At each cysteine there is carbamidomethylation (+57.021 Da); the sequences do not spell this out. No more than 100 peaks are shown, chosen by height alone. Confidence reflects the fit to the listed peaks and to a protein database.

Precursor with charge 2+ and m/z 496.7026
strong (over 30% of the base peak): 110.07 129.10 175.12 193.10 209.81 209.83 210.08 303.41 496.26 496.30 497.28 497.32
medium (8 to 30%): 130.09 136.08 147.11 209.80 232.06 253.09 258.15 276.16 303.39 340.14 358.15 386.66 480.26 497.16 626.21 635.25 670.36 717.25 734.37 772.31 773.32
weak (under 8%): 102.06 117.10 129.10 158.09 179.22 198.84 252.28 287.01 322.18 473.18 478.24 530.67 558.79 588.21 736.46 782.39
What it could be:
1) GYHDDEEK (99%)
Mods: none
Formula: C41H57N11O18
Monoisotopic mass: 991.3883 Da
Matched intensity: 35%
Bond coverage: 6 of 7
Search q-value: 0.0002
Measured neutral mass: 991.391 Da
Stretches of unproven order: G1-Y2
Ion assignments: y1 = 147.11, y2 = 276.16, y5 = 635.25, y6 = 772.31, y6^2 = 386.66, b3 = 358.15, b4 = 473.18, b5 = 588.21, b6 = 717.25, y1-H2O = 129.10, y1-NH3 = 130.09, y2-H2O = 258.15, b3-H2O = 340.14, a2 = 193.10, internal HDDE = 497.16, imm. E = 102.06, imm. H = 110.07, imm. Y = 136.08, y6 isotope = 773.32

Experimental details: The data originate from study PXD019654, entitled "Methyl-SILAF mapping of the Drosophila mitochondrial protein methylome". Sample species: Drosophila melanogaster. Digestion enzyme: trypsin. Fragment ions were generated by HCD.